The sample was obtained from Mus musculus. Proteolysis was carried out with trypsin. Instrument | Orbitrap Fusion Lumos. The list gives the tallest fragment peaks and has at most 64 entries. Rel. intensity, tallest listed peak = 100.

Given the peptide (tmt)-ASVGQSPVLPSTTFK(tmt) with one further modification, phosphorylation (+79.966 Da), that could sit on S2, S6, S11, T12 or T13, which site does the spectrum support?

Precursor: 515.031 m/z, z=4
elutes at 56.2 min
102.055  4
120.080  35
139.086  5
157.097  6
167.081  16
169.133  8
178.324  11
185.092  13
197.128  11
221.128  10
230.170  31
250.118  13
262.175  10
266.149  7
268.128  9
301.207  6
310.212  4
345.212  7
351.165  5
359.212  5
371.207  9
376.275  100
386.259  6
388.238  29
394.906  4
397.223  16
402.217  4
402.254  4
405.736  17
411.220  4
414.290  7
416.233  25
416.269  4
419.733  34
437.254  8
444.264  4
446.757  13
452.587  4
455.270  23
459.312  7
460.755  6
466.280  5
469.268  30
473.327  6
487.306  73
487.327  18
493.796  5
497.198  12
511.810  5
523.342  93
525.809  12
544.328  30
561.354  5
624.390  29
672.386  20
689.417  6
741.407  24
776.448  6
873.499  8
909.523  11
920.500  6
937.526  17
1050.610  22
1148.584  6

The modification lies on S6, hence (tmt)-ASVGQS(ph)PVLPSTTFK(tmt). A fit to b2 at 388.238, b3 at 487.306 and b4 at 544.328 is obtained with S6 and not with S2. ion(s): y6²⁺ at 455.270, y6 at 909.523 and b9 at 1148.584 | fits: S6 | does not fit: S11. y6²⁺ at 455.270, y6 at 909.523 and b9 at 1148.584 will fit S6 but will not fit T12.

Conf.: firm, 99%
Assigned peaks: y1 376.275; y2 523.342; y2²⁺ 262.175; y3 624.390; y6 909.523; y6²⁺ 455.270; y7²⁺ 511.810; b1 301.207; b2 388.238; b3 487.306; b4 544.328; b5 672.386; b9 1148.584; b6-H3PO4 741.407; b8-H3PO4 937.526; b9-H3PO4 1050.610; a3 459.312; internal-VG 157.097; internal-PS-H2O 167.081; internal-PV-CO 169.133; internal-PS 185.092; internal-PV 197.128; internal-PVL 310.212; immonium F 120.080; whole tag 230.170